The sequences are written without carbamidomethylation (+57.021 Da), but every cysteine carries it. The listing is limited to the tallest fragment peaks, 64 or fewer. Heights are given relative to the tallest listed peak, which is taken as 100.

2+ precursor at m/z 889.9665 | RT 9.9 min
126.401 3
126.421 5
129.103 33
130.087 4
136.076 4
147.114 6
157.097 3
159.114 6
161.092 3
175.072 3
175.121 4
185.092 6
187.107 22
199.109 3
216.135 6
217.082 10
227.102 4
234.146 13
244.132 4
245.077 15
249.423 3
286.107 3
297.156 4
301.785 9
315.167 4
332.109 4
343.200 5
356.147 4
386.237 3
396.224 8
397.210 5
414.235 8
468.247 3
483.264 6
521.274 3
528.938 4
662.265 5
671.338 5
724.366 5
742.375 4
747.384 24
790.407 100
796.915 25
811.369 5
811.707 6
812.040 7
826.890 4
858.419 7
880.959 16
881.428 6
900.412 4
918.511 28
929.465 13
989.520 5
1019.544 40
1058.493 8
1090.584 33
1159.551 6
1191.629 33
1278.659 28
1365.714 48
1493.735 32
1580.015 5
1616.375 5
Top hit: SVVGASSTATKPTASSATR
Match confidence: near certain
Theoretical neutral mass: 1777.9170 Da | Precursor error: +0.8 ppm | Protein match: Uncharacterized protein (SMACR_03465, A0A8S8ZXP4) | Neutral mass: 1777.918 Da
Annotated peaks:
| m/z | ion |
|---|---|
| 129.103 | VG-CO internal |
| 157.097 | VG internal |
| 159.114 | a2 |
| 175.072 | SS internal |
| 175.121 | y1 |
| 187.107 | b2 |
| 199.109 | PT internal |
| 315.167 | VGAS internal |
| 343.200 | b4 |
| 386.237 | a5 |
| 396.224 | b5-H2O |
| 414.235 | b5 |
| 483.264 | b6-H2O |
| 521.274 | y5 |
| 671.338 | b8-H2O |
| 742.375 | b9-H2O |
| 747.384 | y16(2+) |
| 790.407 | y8 |
| 796.915 | y17(2+) |
| 880.959 | p-H2O(2+) |
| 918.511 | y9 |
| 989.520 | b11 |
| 1019.544 | y10 |
| 1090.584 | y11 |
| 1191.629 | y12 |
| 1278.659 | y13 |
| 1365.714 | y14 |
| 1493.735 | y16 |

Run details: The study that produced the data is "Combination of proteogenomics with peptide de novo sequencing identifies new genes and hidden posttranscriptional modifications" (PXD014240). This one is from Sordaria macrospora. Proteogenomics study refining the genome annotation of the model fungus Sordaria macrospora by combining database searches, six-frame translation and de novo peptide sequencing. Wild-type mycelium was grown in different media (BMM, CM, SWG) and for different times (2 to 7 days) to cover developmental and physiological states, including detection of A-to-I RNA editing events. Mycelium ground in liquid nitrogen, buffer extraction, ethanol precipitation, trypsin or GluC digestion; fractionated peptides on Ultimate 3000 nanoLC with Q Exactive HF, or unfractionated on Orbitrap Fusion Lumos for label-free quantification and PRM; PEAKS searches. Experimental condition: strain: R19027 (wild type); genotype: wild type; genome: PRJNA391581; material: mycelium; time: 7 days; medium: BMM liquid medium; method: trypsin digestion, pH 8. Protease used: trypsin.